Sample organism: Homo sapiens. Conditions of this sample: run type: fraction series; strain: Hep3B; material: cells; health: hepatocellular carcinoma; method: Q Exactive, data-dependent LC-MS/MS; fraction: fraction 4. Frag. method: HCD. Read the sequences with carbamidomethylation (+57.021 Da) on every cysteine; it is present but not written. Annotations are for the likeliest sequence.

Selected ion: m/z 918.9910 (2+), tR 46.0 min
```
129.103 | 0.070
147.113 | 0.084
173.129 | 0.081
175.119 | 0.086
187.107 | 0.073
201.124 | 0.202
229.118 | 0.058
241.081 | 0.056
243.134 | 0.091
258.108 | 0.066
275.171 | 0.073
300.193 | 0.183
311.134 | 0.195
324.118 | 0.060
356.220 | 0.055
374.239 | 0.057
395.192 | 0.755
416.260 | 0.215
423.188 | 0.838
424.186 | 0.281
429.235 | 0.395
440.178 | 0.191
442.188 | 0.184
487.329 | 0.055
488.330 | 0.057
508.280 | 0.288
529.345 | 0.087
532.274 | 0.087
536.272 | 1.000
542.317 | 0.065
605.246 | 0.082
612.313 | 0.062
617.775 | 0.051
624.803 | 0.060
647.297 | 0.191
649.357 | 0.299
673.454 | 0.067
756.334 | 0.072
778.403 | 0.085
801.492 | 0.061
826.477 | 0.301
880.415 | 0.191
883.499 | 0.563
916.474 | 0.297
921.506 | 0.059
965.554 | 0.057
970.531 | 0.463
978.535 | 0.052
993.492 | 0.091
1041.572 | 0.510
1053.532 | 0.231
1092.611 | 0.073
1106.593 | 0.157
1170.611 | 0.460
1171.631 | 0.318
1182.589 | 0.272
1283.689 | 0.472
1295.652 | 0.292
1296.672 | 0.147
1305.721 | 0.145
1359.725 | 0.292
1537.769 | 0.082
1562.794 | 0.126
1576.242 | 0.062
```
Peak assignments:
- y1+, 175.12
- LE internal, 243.13
- b3-H2O+, 324.12
- ILE internal, 356.22
- y3+, 416.26
- b4-H2O+, 423.19
- y4+, 529.35
- b5-H2O+, 536.27
- b6-H2O+, 649.36
- b7-H2O+, 778.40
- y7+, 826.48
- y8+, 883.50
- y9+, 970.53
- b10-H2O+, 993.49
- y10+, 1041.57
- y11+, 1170.61
- y12+, 1283.69
Possible identities:
- Q(deam)PDVILEASGPEAIQIR [99%]
Formula: C80H133N21O28 | Theoretical neutral mass: 1835.9629 Da | Precursor error: +2.5 ppm | Source protein: Utrophin (UTRN, P46939) | Position in protein: 1931-1947 | Observed mass: 1835.967 Da | Stretches of unproven order: Q1-I5, P11-A13, Q15-I16
Looks chimeric with: SLVEIIEHGLVDEQQK/2 at m/z 918.99, with y1+ 147.11, b2+ 201.12, y2+ 275.17, b3+ 300.19, b4+ 429.24, y4+ 532.27, b5+ 542.32, y5+ 647.30, y8+ 916.47, b8+ 921.51, y9+ 1053.53, y11+ 1295.65